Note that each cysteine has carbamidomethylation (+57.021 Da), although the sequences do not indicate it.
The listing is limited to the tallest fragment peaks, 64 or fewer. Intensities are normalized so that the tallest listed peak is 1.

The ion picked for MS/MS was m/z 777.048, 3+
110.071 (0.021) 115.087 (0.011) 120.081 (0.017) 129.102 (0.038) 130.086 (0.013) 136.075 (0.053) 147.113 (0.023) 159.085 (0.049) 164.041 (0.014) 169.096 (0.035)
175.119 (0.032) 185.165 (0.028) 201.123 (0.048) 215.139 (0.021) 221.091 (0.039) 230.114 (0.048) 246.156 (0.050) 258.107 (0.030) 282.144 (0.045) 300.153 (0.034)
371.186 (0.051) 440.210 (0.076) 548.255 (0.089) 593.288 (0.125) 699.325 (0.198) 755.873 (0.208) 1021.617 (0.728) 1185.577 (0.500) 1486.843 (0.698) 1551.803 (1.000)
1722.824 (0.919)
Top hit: YGVSSLPDLPDPNKEAEEAAAR (confidence 0.90)
Modifications: none
Chemical formula: C100H157N27O37
Calculated monoisotopic mass: 2328.1234 Da
Backbone bonds with an ion: 7 of 21
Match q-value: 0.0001
Organism: Chlamydomonas reinhardtii
Measured neutral mass: 2328.122 Da
Interpreted peaks:
136.075,immonium Y
175.119,y(1)
201.123,int. SL
221.091,b(2)
246.156,y(2)
593.288,y(11) 2+
699.325,y(13) 2+
755.873,y(14) 2+
1185.577,y(11)
1722.824,y(16)

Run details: The sample is from Chlamydomonas reinhardtii. The digest was prepared with trypsin. Data acquired on Q Exactive HF.